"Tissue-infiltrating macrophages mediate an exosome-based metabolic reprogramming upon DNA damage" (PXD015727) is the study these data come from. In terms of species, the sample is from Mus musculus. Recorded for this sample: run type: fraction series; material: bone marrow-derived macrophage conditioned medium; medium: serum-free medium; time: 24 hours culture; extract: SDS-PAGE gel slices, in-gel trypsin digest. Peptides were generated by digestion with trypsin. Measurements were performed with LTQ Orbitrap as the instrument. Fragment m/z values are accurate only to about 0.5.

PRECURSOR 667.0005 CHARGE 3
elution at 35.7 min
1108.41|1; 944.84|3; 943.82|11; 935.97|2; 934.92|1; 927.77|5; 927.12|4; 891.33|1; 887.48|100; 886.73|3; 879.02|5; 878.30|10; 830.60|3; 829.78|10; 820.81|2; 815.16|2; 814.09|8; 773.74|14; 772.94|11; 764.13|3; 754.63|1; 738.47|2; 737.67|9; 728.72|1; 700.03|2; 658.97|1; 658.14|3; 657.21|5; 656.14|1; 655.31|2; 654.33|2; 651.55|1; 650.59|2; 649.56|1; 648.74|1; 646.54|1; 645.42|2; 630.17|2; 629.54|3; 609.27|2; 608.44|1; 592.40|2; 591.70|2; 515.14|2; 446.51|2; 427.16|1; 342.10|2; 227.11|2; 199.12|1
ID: ILDIAC(cam)WVHHKYNSDK - almost certain, 99%
PTMs: carbamidomethylation on C6 | Chemical formula: C90H135N25O25S | Calculated monoisotopic mass: 1997.9782 Da | Explained intensity: 28% | Bond coverage: 9 of 15 | Source protein: Cathepsin D (Ctsd, P18242) | Species: Mus musculus | Precursor neutral mass: 1997.980 Da | Order not shown by the fragments: W7-V8, H10-D15
Annotated peaks:
mz,ion
342.10,b3
446.51,y7++
515.14,y8++
591.70,y14+++
629.54,y15+++
657.21,y10++
737.67,y11++
772.94,y12++
829.78,y13++
878.30,y14-H2O++ or y14-NH3++
927.12,b15++
943.82,y15++